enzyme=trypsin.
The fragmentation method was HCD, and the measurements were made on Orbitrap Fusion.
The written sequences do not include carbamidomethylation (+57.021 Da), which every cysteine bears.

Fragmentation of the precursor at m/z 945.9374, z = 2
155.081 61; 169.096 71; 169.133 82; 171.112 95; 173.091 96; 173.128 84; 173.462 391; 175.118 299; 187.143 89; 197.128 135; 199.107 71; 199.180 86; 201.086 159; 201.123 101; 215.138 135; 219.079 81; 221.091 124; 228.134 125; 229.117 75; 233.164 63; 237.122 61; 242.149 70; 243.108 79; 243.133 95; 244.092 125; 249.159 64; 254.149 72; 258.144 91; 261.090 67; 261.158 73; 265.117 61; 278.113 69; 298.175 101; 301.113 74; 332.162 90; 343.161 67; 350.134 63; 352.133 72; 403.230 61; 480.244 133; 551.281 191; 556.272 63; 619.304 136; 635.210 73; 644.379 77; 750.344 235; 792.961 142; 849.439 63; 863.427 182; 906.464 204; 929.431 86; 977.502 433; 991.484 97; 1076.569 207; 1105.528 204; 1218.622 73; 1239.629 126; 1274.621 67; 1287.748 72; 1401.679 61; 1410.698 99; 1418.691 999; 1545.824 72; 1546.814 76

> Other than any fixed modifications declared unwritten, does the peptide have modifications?
Negative.

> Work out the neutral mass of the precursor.
With 1.00728 as the proton mass, (m/z − 1.00728) × 2 = 1889.860 Da.

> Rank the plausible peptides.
{"YGMEGNYVAGANIAGFEK": "high"}

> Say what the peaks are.
- 480.24: y4
- 551.28: y5
- 849.44: y8
- 906.46: y9
- 977.50: y10
- 1076.57: y11
- 1239.63: y12
- 1410.70: y14
- 221.09: b2
- 352.13: b3
- 258.14: y2-H2O
- 635.21: b6-NH3
- 228.13: internal VAG
- 242.15: internal IAG
- 243.11: internal GAN
- 301.11: internal EGN

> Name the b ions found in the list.
b2 and b3.

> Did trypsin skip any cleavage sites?
No, none.

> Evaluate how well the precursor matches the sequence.
Since the calculated m/z is 945.9382, the error works out to -0.8 ppm.